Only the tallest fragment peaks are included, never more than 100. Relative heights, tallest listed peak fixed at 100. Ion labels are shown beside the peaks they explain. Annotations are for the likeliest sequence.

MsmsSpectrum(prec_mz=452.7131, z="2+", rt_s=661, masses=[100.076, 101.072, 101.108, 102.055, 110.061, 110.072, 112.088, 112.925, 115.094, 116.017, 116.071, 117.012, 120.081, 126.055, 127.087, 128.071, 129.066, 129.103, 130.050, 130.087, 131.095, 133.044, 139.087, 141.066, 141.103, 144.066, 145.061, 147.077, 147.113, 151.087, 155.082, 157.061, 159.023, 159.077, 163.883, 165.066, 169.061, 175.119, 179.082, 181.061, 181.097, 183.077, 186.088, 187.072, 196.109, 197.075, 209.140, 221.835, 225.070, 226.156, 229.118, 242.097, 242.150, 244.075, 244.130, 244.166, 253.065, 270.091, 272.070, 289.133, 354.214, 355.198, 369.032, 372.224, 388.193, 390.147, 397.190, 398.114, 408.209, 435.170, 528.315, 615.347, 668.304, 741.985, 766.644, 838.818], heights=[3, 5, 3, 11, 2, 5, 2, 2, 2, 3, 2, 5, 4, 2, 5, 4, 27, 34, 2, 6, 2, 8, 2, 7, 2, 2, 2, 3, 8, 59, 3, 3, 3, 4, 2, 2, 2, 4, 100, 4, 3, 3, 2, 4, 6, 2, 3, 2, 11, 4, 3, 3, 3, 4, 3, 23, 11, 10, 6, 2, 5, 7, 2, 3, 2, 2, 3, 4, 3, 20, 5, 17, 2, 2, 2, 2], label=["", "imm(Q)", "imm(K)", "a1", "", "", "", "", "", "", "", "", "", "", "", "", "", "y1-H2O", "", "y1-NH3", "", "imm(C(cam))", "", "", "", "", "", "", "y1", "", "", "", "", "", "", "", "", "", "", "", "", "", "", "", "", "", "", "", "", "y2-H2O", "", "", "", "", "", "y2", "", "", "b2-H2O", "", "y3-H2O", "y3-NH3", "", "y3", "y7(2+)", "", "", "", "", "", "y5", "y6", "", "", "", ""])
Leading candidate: EC(+57.02)SGVQPK
Confidence: 99%
Molecular formula: C36H61N11O14S
Intensity explained: 27%
Bond coverage: 6 of 7
Source protein: NADH dehydrogenase [ubiquinone] 1 alpha subcomplex subunit 2 (Bm6962, A0A0J9XKE0)
Residues: 56-63
Organism: Brugia malayi
Precursor neutral mass: 903.412 Da
Order not fixed by the main ion series: G4-V5

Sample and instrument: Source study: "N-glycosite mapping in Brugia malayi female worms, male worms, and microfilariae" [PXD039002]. The origin of the sample is Brugia malayi. Peptides were generated by digestion with trypsin. Instrument for these spectra: Q Exactive.